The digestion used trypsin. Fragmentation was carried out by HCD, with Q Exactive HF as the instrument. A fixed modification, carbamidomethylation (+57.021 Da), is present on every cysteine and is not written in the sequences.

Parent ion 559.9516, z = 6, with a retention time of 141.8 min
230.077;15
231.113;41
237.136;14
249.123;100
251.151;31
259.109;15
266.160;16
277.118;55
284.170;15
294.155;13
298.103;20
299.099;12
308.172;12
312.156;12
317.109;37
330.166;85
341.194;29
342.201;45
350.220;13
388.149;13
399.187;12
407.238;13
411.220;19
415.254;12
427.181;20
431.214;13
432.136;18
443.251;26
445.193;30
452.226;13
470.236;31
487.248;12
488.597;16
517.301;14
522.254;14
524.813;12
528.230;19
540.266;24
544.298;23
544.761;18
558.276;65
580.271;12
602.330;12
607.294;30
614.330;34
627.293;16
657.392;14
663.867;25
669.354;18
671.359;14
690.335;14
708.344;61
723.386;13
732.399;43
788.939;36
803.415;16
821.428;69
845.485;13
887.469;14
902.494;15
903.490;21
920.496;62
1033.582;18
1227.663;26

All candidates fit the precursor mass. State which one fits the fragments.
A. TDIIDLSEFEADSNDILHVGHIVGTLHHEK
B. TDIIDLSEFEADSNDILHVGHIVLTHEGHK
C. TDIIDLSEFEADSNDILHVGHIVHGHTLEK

(B)

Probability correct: 99%
Fragment ions:
y2: 284.170
y3: 341.194
y4: 470.236
y5: 607.294
y6: 708.344
y7: 821.428
y7²⁺: 411.220
y8: 920.496
y9: 1033.582
y11: 1227.663
y11²⁺: 614.330
y12²⁺: 663.867
y13²⁺: 732.399
y13³⁺: 488.597
y14²⁺: 788.939
y15²⁺: 845.485
y16³⁺: 602.330
y18³⁺: 669.354
b3: 330.166
b4: 443.251
b5: 558.276
b6: 671.359
y2-H2O: 266.160
y4-H2O: 452.226
y6-H2O: 690.335
y7-H2O: 803.415
y8-H2O: 902.494
y13-H2O²⁺: 723.386
b3-H2O: 312.156
b5-H2O: 540.266
a4: 415.254
internal ND: 230.077
internal HV: 237.136
internal EF-CO: 249.123
internal LH: 251.151
internal EF-H2O: 259.109
internal EF: 277.118
internal HVG: 294.155
internal DSN-H2O: 299.099
internal GHI: 308.172
internal DSN: 317.109
internal DII: 342.201
internal LHV: 350.220
internal ADSN: 388.149
internal LHVG: 407.238
internal HVGH: 431.214
internal DSND: 432.136
internal DLSE: 445.193